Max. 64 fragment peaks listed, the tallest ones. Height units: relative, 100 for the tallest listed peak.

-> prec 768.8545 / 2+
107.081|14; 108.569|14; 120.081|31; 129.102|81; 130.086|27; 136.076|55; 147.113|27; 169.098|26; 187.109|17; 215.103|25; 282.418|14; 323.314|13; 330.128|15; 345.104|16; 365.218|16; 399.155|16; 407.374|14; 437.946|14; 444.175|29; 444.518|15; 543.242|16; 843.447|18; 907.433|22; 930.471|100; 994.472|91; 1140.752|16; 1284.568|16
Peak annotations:
| m/z | ion |
|---|---|
| 147.113 | y1 +K |
| 365.218 | y3 +FA |
| 907.433 | y7 |
| 994.472 | y8 +S |
| 215.103 | b2 +VD |
| 330.128 | b3 +D |
| 444.175 | b4 +N |
| 543.242 | b5 +V |
| 129.102 | y1-H2O |
| 130.086 | y1-NH3 |
| 843.447 | y7-CH4SO |
| 930.471 | y8-CH4SO |
| 187.109 | a2 |
| 345.104 | int DDN |
| 120.081 | immonium F |
Call: VDDNVSTFM(+15.99)FFAK (confident)
PTMs: oxidation on M9 | Theoretical neutral mass: 1535.6966 Da | Intensity explained: 70% | Bonds covered: 7 of 12 | Taxon: Clostridioides difficile | Measured neutral mass: 1535.694 Da

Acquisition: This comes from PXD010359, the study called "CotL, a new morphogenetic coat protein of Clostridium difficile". organism=Clostridioides difficile 630. The sample: strain: 630; material: spores; extract: total spore proteins, urea 8 M. Protease for the digest: trypsin. Instrument used: Q Exactive HF. Fragmentation used: HCD.